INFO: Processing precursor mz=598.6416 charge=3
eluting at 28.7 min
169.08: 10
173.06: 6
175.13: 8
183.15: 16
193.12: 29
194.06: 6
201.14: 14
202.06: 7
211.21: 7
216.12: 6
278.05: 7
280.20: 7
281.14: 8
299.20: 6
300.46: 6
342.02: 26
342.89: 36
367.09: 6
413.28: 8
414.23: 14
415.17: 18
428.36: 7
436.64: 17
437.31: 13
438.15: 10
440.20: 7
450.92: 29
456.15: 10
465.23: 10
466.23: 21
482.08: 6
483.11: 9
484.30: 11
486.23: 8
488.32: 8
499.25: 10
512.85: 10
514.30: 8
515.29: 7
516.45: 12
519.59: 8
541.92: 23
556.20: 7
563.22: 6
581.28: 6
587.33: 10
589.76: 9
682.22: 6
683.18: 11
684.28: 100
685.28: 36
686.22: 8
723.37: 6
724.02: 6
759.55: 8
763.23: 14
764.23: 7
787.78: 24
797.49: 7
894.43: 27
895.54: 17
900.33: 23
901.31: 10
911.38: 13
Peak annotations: 175.13 y1 +R; 488.32 y4 +ALE; 587.33 y5 +V; 684.28 y6 +P; 342.89 y6²⁺; 797.49 y7 +L; 894.43 y8 +P; 516.45 y9²⁺ +H; 723.37 y12²⁺ +HNY; 787.78 y14²⁺ +GA; 278.05 b2 +[+57.0215]-YG; 486.23 b4 +AH; 763.23 b6 +NY; 900.33 b7 +H; 450.92 b7²⁺; 499.25 b8²⁺ +P; 193.12 a1; 685.28 y6 iso1; 764.23 b6 iso1; 895.54 y8 iso1; 901.31 b7 iso1
Candidate sequences: {"[+57.0215]-YGAHNYHPLPVALER": "85%"}
Modified residues: carbamidomethylation on the N-terminus; Formula: C82H120N24O22; Precursor error: +1.2 ppm; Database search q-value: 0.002; Source protein: Ornithine aminotransferase, mitochondrial (OAT, P04181); Protein positions: 50-64; Neutral mass: 1792.903 Da

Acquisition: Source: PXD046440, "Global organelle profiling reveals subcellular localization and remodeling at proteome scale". The study covers Homo sapiens and Human coronavirus OC43. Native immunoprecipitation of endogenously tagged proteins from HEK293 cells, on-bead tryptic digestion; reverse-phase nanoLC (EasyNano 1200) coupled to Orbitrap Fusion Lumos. Conditions of this sample: strain: HEK293; material: cells. The digestion used trypsin. Acquired on Orbitrap Fusion Lumos with HCD. Fragment m/z values are accurate only to about 0.5.